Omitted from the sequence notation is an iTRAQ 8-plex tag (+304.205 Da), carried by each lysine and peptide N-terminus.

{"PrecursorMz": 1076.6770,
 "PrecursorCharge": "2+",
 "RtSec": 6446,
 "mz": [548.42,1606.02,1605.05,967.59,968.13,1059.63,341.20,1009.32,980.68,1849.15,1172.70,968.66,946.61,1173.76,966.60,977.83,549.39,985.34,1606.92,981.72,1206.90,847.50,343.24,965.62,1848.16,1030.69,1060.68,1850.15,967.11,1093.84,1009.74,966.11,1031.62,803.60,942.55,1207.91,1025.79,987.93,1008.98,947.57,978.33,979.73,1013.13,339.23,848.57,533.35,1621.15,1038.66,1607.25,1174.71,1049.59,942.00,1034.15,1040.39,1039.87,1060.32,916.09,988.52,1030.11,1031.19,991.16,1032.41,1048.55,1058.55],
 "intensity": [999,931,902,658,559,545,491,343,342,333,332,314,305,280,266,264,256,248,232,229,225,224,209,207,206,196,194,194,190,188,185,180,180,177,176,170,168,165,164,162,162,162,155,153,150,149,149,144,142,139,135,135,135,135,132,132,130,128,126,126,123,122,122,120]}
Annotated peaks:
ion	m/z
y_2 +PK	548.42
y_3 +K	980.68
y_4 +L	1093.84
y_5 +I	1206.90
b_2 +EV	533.35
b_4 +WQ	847.50
b_5 +V	946.61
b_6 +I	1059.63
b_7 +L	1172.70
b_8 +K	1605.05
y_2 M+1	549.39
b_4 M+1	848.57
b_5 M+1	947.57
y_3 M+1	981.72
b_7 M+1	1173.76
y_5 M+1	1207.91
b_8 M+1	1606.02
Peptide matches:
1. EVWQVILKPK - 99%
Chemical formula: C81[13C]21H170N23[15N]3O23 | Protein match: Insulin receptor substrate 1 (Irs1, P35569) | Taxon: Mus musculus | Stretches of unproven order: E1-V2, W3-Q4, P9-K10

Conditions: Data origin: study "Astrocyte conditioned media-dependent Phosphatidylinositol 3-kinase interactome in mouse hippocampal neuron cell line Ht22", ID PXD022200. Biological source: Mus musculus. The study asks which proteins bind neuronal PI3K in response to astrocyte-secreted signals. The peptides result from digestion with trypsin. The mass spectrometer used was Orbitrap Fusion, with CID as the fragmentation method. The fragment scans are low resolution (about ±0.5 m/z).